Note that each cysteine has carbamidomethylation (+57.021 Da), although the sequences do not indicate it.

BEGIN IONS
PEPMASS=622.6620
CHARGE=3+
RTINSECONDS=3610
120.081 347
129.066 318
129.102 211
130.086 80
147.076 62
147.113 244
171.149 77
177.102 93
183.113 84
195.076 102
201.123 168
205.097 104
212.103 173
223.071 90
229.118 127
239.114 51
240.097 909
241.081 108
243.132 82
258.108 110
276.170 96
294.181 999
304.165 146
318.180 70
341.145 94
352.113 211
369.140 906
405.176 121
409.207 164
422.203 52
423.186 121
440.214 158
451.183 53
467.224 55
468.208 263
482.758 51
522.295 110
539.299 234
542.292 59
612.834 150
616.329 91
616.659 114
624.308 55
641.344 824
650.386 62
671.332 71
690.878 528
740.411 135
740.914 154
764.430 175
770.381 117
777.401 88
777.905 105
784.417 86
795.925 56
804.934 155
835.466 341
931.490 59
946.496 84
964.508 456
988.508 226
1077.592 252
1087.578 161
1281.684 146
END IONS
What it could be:
1. QQEVVGFLEANKIDFK via the M+1 peak | moderate
2. Q[Deamidated]QEVVGFLEANKIDFK | very weak
Protein: SH3 domain-binding glutamic acid-rich protein (SH3BGR, P55822); Residues: 83-98; Protein's organism: Homo sapiens; Observed mass: 1864.964 Da (M+1 peak)
Labelled peaks (first sequence):
  120.081 imm F
  129.102 y1-H2O
  130.086 y1-NH3
  147.113 y1
  177.102 int GF-CO
  201.123 int EV-CO
  205.097 int GF
  229.118 int EV
  239.114 b2-H2O
  240.097 b2-NH3
  243.132 int LE
  258.108 int QE
  276.170 y2-H2O
  294.181 y2
  304.165 int VGF
  318.180 int GFL
  369.140 b3-NH3
  409.207 y3
  467.224 b4-H2O
  468.208 b4-NH3
  482.758 y8++
  522.295 y4
  539.299 y9++
  612.834 y10++
  616.329 parent-H2O+++
  616.659 parent-NH3+++
  641.344 y11++
  650.386 y5
  690.878 y12++
  740.411 y13++
  740.914 y13++ isotope
  764.430 y6
  770.381 b7-H2O
  777.401 b14-H2O++
  777.905 b14-H2O++ isotope
  795.925 y14-H2O++
  804.934 y14++
  835.466 y7
  946.496 y8-H2O
  964.508 y8
  1077.592 y9
  1281.684 y11

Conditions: The sample comes from Homo sapiens. The proteins were cleaved with trypsin. Which fragmentation method? HCD.